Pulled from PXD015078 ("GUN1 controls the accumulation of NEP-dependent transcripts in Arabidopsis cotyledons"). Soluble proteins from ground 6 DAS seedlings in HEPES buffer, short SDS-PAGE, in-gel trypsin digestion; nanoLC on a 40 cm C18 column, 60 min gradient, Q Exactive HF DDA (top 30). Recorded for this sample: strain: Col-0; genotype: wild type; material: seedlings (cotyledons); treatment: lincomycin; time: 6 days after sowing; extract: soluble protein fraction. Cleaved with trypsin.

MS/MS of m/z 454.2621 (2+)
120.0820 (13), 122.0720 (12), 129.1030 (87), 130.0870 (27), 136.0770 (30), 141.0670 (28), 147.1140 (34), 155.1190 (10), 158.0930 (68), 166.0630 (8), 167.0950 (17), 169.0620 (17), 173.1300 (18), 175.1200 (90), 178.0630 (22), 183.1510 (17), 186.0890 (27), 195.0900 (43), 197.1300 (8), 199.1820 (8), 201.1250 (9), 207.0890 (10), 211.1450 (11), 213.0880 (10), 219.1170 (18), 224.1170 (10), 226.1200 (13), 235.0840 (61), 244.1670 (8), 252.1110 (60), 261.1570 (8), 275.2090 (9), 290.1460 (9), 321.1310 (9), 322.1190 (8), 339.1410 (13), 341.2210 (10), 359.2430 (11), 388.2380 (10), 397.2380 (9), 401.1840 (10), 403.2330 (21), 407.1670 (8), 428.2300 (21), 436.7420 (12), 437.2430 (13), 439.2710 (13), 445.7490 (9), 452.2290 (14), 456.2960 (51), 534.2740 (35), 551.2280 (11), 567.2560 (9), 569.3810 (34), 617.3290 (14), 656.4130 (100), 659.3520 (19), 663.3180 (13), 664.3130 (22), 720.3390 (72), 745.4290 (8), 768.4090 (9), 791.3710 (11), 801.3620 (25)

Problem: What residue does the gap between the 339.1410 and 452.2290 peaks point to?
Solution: Here the gap is 113.0880, a match for leucine or isoleucine (L/I) with its residue mass of 113.0841.

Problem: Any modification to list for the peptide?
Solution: Nope.

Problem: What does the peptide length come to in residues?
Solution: Residues: 8.

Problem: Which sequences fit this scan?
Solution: NHSLPLAR
Est. probability: 0.99

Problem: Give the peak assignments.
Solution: y1 (175.12), y3 (359.24), y4 (456.30), y5 (569.38), y6 (656.41), y7^2 (397.24), b2 (252.11), b3 (339.14), b4 (452.23), y1-NH3 (158.09), y4-NH3 (439.27), y7-H2O^2 (388.24), b2-NH3 (235.08), b3-H2O (321.13), b3-NH3 (322.12), a2 (224.12), precursor-NH3^2 (445.75)

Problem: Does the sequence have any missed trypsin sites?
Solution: No site was missed.

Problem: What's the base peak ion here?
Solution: The identity of the m/z 656.4130 peak is y6: the last 6 residues (SLPLAR), charge 1+.

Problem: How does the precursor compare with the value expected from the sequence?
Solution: Computed m/z 454.2591, giving +6.7 ppm error.